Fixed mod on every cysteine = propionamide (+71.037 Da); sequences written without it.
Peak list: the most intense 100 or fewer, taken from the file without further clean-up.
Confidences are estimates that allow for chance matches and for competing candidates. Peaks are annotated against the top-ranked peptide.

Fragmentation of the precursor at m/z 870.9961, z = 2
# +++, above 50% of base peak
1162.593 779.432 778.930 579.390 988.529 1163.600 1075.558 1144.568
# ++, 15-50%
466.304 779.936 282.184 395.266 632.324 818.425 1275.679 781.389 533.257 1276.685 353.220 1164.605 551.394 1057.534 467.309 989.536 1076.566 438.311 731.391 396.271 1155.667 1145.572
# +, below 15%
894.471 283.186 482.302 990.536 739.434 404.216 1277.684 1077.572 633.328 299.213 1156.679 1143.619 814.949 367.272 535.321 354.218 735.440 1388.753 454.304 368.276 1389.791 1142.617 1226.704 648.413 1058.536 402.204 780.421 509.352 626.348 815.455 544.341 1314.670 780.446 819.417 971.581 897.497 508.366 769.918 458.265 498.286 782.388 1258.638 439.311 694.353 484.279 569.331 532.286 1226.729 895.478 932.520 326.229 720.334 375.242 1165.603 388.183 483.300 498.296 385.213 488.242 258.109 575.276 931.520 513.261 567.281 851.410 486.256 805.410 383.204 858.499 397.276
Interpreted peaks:
- 404.216: y3
- 533.257: y4
- 632.324: y5
- 731.391: y6
- 818.425: y7
- 931.520: y8
- 988.529: y9
- 1075.558: y10
- 1162.593: y11
- 1275.679: y12
- 1388.753: y13
- 778.930: y15++
- 282.184: b3
- 353.220: b4
- 466.304: b5
- 579.390: b6
- 486.256: y9-NH3++
- 1057.534: y10-H2O
- 1144.568: y11-H2O
- 1258.638: y12-NH3
- 769.918: y15-H2O++
- 648.413: b7-H2O
- 735.440: b8-H2O
- 438.311: a5
- 551.394: a6
- 258.109: int EQ
- 395.266: int PALI
- 569.331: int PALISS
- 283.186: b3 isotope
- 396.271: int PALI isotope
- 397.276: int PALI 2nd isotope
- 439.311: a5 isotope
- 467.309: b5 isotope
- 633.328: y5 isotope
- 779.432: y15++ isotope
- 779.936: y15++ 2nd isotope
- 932.520: y8 isotope
- 989.536: y9 isotope
- 990.536: y9 2nd isotope
- 1058.536: y10-H2O isotope
- 1076.566: y10 isotope
- 1077.572: y10 2nd isotope
- 1145.572: y11-H2O isotope
- 1163.600: y11 isotope
- 1164.605: y11 2nd isotope
- 1165.603: y11 3rd isotope
- 1276.685: y12 isotope
- 1277.684: y12 2nd isotope
Sequence: IAPALISSGLSVVEQEK
Probability correct: 99%
Elemental formula: C77H133N19O26
Error: +6.2 ppm
Matched intensity: 77%
Bonds covered: 13 of 16
Source protein: Gamma-enolase (ENO2, P09104)
Residues: 73-89
Taxon: Homo sapiens
Termini: one end was not made by the enzyme
Residues whose order the peaks leave open: I1-A2, Q15-K17

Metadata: In terms of species, the sample is from Homo sapiens. Sample conditions: material: cerebral cortex; clinical group: chronic traumatic encephalopathy; extract: sarkosyl-insoluble fraction. Proteins were subjected to digestion with trypsin. The instrument in this experiment was timsTOF Pro.